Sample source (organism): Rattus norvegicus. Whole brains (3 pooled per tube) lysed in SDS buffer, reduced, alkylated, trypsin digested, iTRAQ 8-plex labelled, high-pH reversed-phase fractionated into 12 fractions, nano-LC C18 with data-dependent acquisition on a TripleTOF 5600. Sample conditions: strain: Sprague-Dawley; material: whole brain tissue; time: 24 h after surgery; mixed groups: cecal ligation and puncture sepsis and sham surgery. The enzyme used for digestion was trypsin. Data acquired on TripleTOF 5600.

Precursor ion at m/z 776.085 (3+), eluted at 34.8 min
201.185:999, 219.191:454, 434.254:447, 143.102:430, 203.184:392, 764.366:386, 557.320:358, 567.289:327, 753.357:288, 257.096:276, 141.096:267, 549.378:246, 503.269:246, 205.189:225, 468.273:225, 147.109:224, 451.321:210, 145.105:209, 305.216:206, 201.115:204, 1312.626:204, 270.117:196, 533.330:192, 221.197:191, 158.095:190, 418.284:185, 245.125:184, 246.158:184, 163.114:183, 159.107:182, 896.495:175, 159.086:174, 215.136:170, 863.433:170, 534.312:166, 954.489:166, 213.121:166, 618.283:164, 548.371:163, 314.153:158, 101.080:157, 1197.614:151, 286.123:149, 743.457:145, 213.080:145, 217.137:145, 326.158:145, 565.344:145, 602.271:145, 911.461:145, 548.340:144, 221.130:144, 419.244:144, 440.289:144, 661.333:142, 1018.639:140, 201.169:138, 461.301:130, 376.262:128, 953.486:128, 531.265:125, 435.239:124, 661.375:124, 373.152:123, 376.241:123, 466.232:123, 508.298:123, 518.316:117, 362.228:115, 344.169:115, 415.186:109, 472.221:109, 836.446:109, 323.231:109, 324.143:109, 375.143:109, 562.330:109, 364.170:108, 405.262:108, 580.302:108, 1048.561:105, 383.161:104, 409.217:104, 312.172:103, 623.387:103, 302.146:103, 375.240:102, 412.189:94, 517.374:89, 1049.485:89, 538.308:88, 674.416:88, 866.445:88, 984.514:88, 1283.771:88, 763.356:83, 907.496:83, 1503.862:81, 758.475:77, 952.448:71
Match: (+304.21)-YK(+304.21)DNPFSLGETFGSR
P(correct): 90%
PTMs: an iTRAQ 8-plex tag on the N-terminus and an iTRAQ 8-plex tag on K2
Theoretical neutral mass: 2325.2215 Da
Intensity explained: 13%
Bond coverage: 8 of 14
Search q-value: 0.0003
Peak labels: 158.10 y1-NH3; 245.13 y2-NH3; 302.15 y3-NH3; 305.22 whole tag; 440.29 a1; 466.23 y4; 468.27 b1; 508.30 b3++; 567.29 y5; 753.36 y7; 866.45 y8; 953.49 y9; 1197.61 y11